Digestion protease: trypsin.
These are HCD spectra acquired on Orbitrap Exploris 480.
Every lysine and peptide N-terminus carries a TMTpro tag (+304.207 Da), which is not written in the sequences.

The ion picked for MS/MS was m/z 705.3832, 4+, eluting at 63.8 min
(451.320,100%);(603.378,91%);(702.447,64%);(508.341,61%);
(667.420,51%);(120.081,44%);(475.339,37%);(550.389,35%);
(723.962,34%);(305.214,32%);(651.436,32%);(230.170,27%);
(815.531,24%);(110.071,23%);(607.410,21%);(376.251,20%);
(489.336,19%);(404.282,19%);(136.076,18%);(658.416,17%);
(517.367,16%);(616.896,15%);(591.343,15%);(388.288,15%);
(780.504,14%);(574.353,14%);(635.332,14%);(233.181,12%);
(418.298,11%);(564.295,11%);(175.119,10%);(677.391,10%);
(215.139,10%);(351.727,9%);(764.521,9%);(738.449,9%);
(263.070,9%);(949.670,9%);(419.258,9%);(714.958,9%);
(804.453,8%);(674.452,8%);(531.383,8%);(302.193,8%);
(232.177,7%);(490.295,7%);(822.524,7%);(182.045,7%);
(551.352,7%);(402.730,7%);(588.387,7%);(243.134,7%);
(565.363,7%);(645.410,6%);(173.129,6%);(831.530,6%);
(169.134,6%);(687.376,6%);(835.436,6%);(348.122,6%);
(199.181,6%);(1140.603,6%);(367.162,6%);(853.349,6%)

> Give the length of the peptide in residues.
20 amino acid residues.

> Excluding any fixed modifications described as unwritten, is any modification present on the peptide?
Nope.

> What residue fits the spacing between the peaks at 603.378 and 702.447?
The observed gap, 99.069, agrees with the residue mass of valine (V), 99.068.

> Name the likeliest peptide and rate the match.
AINVLLEGNPDTHSWEMVGK
P(correct): 99%

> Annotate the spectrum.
{"451.320": "y1 +K", "508.341": "y2 +G", "607.410": "y3 +V", "738.449": "y4 +M", "1140.603": "y7 +SWE", "376.251": "b1 +A", "489.336": "b2 +I", "603.378": "b3 +N", "702.447": "b4 +V", "815.531": "b5 +L", "674.452": "a4", "110.071": "immonium H", "305.214": "tag ion"}